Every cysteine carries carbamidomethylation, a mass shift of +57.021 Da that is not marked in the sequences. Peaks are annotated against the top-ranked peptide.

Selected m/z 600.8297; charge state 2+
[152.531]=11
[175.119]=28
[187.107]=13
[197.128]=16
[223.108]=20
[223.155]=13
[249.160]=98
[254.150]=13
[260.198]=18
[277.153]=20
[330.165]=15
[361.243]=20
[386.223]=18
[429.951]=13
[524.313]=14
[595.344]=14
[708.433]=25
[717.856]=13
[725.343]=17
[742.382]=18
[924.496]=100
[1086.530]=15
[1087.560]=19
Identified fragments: y8 (924.496), a2 (249.160), y6 (708.433), y3 (361.243), b2 (277.153), y9 (1087.560), y2 (260.198), int(SEL) (330.165), y4 (524.313), y5 (595.344)
Proposed sequence: LYSELAYTIK
Chance of being right: 99%
Also possible: none close
Modifications: none
Molecular formula: C57H89N11O17
Precursor error: +0.9 ppm
Explained intensity: 62%
Backbone bonds with an ion: 7 of 9
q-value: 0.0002
Source protein: DUF505 domain-containing protein (aq_752, O66955)
Protein positions: 479-488
Taxon: Aquifex aeolicus
Order taken from the database: S3-E4, I9-K10

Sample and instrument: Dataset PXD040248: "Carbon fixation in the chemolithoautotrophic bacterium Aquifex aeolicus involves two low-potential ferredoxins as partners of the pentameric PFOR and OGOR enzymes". Taxon: Aquifex aeolicus. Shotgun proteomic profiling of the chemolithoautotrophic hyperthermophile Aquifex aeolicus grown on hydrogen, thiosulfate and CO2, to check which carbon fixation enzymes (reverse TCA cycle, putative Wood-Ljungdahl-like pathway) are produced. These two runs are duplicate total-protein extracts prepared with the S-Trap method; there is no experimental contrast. Sample conditions: strain: VF5; material: cells; medium: SME mineral medium with H2/CO2 and thiosulfate; time: late exponential phase; extract: soluble fraction. Protease used: trypsin. Setup: Q Exactive, HCD.